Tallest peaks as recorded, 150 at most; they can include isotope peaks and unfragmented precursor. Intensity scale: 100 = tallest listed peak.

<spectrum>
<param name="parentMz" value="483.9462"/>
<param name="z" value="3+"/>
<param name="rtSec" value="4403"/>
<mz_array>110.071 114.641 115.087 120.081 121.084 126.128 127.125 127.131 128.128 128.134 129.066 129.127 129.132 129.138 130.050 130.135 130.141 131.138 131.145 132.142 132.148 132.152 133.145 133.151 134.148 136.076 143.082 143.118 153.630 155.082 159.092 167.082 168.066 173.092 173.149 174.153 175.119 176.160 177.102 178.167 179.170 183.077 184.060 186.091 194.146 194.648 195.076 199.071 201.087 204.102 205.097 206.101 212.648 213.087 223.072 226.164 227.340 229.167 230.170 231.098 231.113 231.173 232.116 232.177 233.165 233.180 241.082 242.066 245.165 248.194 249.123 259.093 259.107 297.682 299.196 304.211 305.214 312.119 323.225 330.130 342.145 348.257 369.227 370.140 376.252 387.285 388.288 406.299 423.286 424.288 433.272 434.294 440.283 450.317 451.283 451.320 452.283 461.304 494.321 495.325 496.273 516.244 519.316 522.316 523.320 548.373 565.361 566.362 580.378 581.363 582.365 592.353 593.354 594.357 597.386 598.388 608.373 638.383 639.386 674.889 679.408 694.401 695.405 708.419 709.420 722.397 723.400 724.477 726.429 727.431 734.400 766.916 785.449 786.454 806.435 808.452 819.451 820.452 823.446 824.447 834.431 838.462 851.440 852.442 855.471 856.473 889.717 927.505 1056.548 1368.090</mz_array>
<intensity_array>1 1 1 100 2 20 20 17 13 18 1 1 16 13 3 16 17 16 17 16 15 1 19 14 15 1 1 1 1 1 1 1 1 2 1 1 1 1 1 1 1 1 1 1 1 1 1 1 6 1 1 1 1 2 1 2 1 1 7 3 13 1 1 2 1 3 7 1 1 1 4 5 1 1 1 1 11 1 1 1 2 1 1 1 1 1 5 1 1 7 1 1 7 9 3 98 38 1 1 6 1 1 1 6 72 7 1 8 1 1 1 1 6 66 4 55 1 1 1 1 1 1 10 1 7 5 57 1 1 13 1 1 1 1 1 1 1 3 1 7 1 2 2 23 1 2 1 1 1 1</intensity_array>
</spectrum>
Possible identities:
- (tmtpro)-FAAEEFK(tmtpro) (99%)
PTMs: a TMTpro tag on the N-terminus and a TMTpro tag on K7
Monoisotopic mass: 1448.8161 Da
Precursor error: +0.5 ppm
Bonds covered: 6 of 6
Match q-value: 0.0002
Protein: Ubiquitin-fold modifier 1 (Ufm1, Q5BJP3)
Protein's organism: Rattus norvegicus
Measured neutral mass: 1448.817 Da
Fragment ions:
internal-AA-CO: 115.087
immonium F: 120.081
immonium F iso1: 121.084
reporter: 126.128
reporter: 127.125
reporter: 127.131
reporter: 128.128
reporter: 128.134
reporter: 129.127
reporter: 129.132
reporter: 129.138
reporter: 130.135
reporter: 130.141
reporter: 131.138
reporter: 131.145
reporter: 132.142
reporter: 132.148
reporter: 132.152
reporter: 133.145
reporter: 133.151
reporter: 134.148
internal-AA: 143.082
internal-AE-CO: 173.092
internal-AE-H2O: 183.077
internal-AE: 201.087
y1^2+: 226.164
internal-EE-CO: 231.098
internal-EE-H2O: 241.082
internal-EE: 259.093
tag ion: 305.214
internal-AEE-H2O: 312.119
internal-AEE: 330.130
a1: 424.288
y1-NH3: 434.294
y1: 451.320
b1: 452.283
a2: 495.325
b2: 523.320
a3: 566.362
y2-H2O: 580.378
y2-NH3: 581.363
b3: 594.357
y2: 598.388
a4: 695.405
y3-H2O: 709.420
b4: 723.400
y3: 727.431
a5: 824.447
b5-H2O: 834.431
y4-H2O: 838.462
b5: 852.442
y4: 856.473
y5: 927.505

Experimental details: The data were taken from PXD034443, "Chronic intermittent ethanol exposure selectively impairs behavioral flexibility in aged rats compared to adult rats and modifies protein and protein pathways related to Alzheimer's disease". The analysed material came from Rattus norvegicus. Conditions of this sample: material: hippocampus; time: young adult (8 weeks old at start); tmt mix: ethanol gavage and water gavage rats; fraction: 3. Digestion was done with trypsin. Acquisition instrument: Q Exactive HF.